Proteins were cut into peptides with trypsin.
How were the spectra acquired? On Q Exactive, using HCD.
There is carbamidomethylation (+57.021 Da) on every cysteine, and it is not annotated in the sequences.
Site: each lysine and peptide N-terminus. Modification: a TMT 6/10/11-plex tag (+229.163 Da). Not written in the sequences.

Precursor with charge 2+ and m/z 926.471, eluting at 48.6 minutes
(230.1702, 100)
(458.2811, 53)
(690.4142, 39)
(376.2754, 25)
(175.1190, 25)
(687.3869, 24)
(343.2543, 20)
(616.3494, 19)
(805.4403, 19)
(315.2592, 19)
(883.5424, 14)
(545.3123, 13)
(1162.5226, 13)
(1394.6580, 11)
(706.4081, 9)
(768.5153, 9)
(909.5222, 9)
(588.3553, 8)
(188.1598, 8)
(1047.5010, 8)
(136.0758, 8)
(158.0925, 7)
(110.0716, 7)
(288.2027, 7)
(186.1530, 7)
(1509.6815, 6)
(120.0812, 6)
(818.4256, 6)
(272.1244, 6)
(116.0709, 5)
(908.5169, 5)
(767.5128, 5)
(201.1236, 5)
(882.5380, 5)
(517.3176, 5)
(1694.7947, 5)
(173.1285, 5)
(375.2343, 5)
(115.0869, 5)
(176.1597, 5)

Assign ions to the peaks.
  175.1190 y1 +R
  288.2027 y2 +L
  375.2343 y3 +S
  690.4142 y6 +ITT
  805.4403 y7 +D
  1394.6580 y13
  1509.6815 y14 +D
  343.2543 b1 +I
  458.2811 b2 +D
  545.3123 b3 +S
  616.3494 b4 +A
  687.3869 b5 +A
  818.4256 b6 +M
  1047.5010 b8 +ND
  1162.5226 b9 +D
  158.0925 y1-NH3
  315.2592 a1
  517.3176 a3
  588.3553 a4
  173.1285 internal-SL-CO
  201.1236 internal-SL
  230.1702 intact tag

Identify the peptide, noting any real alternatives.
{"IDSAAMNDDITTSLR": "99%"}